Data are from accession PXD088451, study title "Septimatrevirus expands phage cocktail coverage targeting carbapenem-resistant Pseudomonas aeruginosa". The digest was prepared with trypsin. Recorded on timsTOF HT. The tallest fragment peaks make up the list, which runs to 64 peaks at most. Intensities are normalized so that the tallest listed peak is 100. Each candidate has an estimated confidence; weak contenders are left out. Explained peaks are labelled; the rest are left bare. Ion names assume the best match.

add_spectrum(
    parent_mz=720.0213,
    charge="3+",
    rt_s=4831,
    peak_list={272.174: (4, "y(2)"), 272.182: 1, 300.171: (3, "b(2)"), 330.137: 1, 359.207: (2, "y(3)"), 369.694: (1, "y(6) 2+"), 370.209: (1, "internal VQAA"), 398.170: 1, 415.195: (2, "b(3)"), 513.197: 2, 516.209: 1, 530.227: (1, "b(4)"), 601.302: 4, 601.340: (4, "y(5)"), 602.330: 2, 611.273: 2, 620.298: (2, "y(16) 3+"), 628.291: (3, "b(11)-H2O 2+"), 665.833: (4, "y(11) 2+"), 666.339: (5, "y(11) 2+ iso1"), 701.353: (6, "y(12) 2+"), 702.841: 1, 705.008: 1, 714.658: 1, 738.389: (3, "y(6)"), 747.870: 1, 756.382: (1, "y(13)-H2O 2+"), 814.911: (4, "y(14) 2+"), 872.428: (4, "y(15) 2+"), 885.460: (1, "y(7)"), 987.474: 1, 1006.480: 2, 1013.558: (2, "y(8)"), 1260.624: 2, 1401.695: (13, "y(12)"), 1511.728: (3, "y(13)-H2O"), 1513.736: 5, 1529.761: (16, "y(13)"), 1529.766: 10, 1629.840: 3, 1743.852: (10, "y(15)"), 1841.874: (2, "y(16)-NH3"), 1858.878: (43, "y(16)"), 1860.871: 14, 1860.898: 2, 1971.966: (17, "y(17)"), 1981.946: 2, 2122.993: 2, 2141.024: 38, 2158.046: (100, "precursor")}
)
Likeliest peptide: WLDDVQAAMDKFHIESPR
Probability correct: 99%
Lower-ranked matches: none in contention
Modified residues: none; Elemental formula: C96H144N26O29S; Monoisotopic mass: 2157.0313 Da; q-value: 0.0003; Protein match: Endolysin (A0A6M4B769); Location: 22-39; Precursor neutral mass: 2157.042 Da; Residues the ladder does not order: A8-D10, I14-E15, P17-R18